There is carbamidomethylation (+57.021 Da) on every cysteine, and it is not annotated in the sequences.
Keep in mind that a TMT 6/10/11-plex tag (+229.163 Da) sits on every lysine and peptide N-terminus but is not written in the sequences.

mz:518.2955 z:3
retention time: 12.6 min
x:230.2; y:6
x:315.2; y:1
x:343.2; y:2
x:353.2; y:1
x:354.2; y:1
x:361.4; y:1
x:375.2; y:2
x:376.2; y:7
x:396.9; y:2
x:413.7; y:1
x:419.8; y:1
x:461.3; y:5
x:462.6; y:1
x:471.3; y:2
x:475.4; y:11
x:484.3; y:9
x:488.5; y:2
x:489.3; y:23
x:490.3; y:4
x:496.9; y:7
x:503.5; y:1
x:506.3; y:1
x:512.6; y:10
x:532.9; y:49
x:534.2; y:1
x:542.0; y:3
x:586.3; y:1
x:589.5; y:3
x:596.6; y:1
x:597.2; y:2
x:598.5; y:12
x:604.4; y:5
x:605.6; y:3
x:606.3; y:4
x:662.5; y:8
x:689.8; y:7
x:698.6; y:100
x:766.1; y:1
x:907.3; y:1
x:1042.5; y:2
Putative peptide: LQAANAEDIK plus a sodium ion in place of a proton (+21.982 Da), site not determined
Certainty: 0.90
Observed mass: 1551.865 Da
Fragment matches: 532.9: b_8++; 489.3: y_2; 475.4: b_7++; 512.6: p-H2O+++; 376.2: y_1; 604.4: y_3; 490.3: y_2 13C; 606.3: y_9++; 542.0: y_8++; 589.5: b_9++

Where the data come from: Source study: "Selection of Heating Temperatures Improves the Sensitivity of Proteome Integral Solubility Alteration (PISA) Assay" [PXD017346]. Organism: Homo sapiens. The digest was prepared with trypsin. The mass spectrometer used was Orbitrap Fusion, with CID as the fragmentation method. Fragment masses are of low resolution, good to about 0.5 m/z.